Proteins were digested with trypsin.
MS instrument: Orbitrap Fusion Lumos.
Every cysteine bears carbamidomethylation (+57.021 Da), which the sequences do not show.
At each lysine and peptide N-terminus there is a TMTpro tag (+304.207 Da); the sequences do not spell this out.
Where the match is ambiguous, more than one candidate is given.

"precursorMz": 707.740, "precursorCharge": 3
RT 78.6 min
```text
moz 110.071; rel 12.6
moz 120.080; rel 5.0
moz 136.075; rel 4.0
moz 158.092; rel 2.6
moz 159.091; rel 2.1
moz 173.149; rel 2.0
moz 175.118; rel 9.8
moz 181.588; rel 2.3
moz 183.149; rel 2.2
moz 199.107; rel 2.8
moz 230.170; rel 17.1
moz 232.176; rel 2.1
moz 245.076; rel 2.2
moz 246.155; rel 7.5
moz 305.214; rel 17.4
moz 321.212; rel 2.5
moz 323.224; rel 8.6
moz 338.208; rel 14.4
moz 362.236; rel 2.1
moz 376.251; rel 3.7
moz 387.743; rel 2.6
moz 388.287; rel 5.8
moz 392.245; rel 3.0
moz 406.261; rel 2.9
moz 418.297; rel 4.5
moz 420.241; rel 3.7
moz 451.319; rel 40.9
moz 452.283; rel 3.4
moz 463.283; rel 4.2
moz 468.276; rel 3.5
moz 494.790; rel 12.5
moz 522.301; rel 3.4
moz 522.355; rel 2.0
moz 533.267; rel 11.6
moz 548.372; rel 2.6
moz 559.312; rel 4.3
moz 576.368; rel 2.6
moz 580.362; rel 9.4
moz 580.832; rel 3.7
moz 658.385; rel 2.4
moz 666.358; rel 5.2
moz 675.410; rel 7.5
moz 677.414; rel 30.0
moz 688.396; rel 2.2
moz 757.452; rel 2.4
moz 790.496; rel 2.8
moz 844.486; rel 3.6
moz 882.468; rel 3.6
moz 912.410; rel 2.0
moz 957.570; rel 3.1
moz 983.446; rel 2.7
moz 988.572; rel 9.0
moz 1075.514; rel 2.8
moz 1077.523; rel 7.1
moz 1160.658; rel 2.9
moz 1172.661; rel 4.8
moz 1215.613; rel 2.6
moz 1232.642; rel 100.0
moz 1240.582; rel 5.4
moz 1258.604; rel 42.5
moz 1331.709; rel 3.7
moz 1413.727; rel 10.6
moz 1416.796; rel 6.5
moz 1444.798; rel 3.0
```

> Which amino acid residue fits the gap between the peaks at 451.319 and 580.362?
The gap is 129.043, which matches glutamate (E), residue mass 129.043.

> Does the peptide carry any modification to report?
No reportable modification.

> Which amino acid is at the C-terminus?
Residue: lysine (K).

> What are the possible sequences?
RVDVVDEDVLPEK, 0.99

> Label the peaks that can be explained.
b8 = 1232.642, y1 = 451.319, y3 = 677.414, cleaved tag = 305.214, b3++ = 338.208, b6++ = 494.790, y2 = 580.362, b6 = 988.572, b3 = 675.410, a10 = 1416.796, b9++ = 666.358, b7++ = 559.312, b9 = 1331.709, b10 = 1444.798, y4 = 790.496, b4++ = 387.743, b8-NH3 = 1215.613, b3-NH3 = 658.385, b4-NH3 = 757.452, internal DE = 245.076

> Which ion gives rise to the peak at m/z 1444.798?
The signal at m/z 1444.798 corresponds to b10, namely the first 10 residues (RVDVVDEDVL), charge 1+.

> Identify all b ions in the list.
b3, b4, b6, b7, b8, b9 and b10.

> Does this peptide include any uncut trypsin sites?
Yes, 1; the enzyme did not cut after R1.